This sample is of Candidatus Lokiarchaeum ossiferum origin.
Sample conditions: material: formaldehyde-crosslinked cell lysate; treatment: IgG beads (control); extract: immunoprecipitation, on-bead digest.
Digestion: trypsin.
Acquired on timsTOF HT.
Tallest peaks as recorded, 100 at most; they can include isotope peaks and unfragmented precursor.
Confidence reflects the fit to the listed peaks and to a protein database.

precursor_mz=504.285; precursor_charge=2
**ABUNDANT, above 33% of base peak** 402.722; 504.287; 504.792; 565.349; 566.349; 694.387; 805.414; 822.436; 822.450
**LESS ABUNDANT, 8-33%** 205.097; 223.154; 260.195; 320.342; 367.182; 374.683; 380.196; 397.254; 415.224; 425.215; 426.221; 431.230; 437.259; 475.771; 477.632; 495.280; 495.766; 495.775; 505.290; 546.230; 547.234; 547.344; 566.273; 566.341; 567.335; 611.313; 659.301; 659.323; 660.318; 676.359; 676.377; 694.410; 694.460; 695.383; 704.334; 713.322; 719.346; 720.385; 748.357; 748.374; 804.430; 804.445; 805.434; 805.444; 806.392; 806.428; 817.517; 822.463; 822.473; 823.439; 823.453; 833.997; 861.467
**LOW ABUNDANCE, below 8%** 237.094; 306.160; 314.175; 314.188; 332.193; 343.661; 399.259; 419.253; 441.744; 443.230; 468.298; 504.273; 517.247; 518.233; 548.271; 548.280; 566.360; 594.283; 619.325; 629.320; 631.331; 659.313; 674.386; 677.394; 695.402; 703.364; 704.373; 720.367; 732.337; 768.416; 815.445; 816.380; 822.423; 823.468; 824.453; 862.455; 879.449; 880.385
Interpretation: GKQEPAHIK (prob. 99%)
Molecular formula: C44H74N14O13; Theoretical neutral mass: 1006.5560 Da; Intensity explained: 48%; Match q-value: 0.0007; Taxon: Candidatus Lokiarchaeum; Order not fixed by the main ion series: none
Ion assignments:
822.450,y7
565.349,y5
504.287,prec^2
694.387,y6
805.414,y7-NH3
504.792,prec^2+i
566.349,y5+i
402.722,y7-H2O^2
676.377,y6-H2O
748.374,b7
861.467,b8
495.280,prec-H2O^2
431.230,b8^2
804.430,y7-H2O
805.434,y7-H2O+i
475.771,y8^2
425.215,b4-H2O
397.254,y3
611.313,b6
495.775,prec-NH3^2
260.195,y2
505.290,prec^2+2i
306.160,b6^2
443.230,b4
468.298,y4
594.283,b6-NH3
314.188,b3